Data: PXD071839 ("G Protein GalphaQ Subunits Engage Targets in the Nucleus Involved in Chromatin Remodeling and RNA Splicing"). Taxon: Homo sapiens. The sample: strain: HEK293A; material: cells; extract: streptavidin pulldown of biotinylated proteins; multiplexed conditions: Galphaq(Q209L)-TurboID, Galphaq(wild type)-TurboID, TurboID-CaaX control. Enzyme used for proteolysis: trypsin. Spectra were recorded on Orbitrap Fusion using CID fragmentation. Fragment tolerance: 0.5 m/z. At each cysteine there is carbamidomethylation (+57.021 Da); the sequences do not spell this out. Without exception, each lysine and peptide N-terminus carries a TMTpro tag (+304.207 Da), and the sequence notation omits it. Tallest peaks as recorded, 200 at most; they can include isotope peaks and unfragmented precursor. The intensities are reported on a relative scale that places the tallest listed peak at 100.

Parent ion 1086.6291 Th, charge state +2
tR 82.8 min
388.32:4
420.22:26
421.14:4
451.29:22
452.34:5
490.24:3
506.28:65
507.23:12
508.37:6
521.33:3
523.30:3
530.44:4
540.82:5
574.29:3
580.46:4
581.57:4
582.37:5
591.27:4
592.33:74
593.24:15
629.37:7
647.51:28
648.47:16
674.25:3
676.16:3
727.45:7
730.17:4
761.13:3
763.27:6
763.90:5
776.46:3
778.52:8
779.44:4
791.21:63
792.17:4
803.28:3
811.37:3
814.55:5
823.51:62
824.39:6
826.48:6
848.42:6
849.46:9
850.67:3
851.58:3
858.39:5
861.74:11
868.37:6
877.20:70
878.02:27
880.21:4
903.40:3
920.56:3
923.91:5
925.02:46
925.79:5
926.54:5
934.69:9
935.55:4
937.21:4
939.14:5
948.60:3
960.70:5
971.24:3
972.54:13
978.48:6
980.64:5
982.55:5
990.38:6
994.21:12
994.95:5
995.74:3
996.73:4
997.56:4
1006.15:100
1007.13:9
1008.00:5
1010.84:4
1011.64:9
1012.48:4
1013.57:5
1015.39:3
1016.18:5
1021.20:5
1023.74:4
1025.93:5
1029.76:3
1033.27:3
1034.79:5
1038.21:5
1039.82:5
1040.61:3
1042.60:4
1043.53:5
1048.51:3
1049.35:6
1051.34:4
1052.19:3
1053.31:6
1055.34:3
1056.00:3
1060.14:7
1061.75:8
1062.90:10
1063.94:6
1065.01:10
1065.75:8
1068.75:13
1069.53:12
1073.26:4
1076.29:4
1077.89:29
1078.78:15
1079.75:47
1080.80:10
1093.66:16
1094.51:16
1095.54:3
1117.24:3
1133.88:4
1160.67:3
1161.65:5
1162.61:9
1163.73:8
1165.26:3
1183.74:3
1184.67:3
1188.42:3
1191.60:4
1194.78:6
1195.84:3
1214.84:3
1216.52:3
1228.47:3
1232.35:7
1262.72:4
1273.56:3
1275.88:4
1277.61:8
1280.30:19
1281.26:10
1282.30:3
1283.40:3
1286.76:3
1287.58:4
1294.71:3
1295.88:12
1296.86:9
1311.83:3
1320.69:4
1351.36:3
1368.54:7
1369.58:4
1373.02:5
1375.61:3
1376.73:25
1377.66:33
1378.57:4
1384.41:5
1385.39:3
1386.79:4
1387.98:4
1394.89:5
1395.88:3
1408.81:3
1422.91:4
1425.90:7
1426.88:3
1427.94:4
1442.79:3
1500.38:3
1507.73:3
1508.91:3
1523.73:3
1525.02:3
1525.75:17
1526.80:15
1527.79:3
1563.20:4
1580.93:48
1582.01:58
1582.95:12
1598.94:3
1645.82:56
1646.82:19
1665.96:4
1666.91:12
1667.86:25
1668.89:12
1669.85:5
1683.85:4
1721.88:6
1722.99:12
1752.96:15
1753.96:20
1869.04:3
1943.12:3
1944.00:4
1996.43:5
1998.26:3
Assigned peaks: y1 = 451.29, y3 = 647.51, y4 = 1079.75, y5 = 1194.78, y6 = 1295.88, y7 = 1394.89, y9 = 1580.93, y9++ = 791.21, y11 = 1752.96, y11++ = 877.20, b1 = 420.22, b3 = 592.33, b7 = 978.48, b9 = 1525.75, b11 = 1721.88, b11++ = 861.74, y3-H2O = 629.37, y4-H2O = 1061.75, b3-H2O = 574.29, b9-H2O = 1507.73, p-H2O++ = 1077.89, b1 M+1 = 421.14, y1 M+1 = 452.34, b3 M+1 = 593.24, y4 M+1 = 1080.80, y5 M+1 = 1195.84, y6 M+1 = 1296.86, y7 M+1 = 1395.88, b9-H2O M+1 = 1508.91, b9 M+1 = 1526.80, y9 M+1 = 1582.01, y11 M+1 = 1753.96
Proposed peptides:
  DGN[+0.9840]GEVTDKPVK (confidence 99%)
Precursor error: +8.3 ppm | Matched intensity: 34% | Bond coverage: 8 of 11 | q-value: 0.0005 | Protein match: Desmoglein-2 (DSG2, Q14126) | Species: Homo sapiens | Measured neutral mass: 2171.244 Da | Stretches of unproven order: G2-N3, G4-E5, P10-V11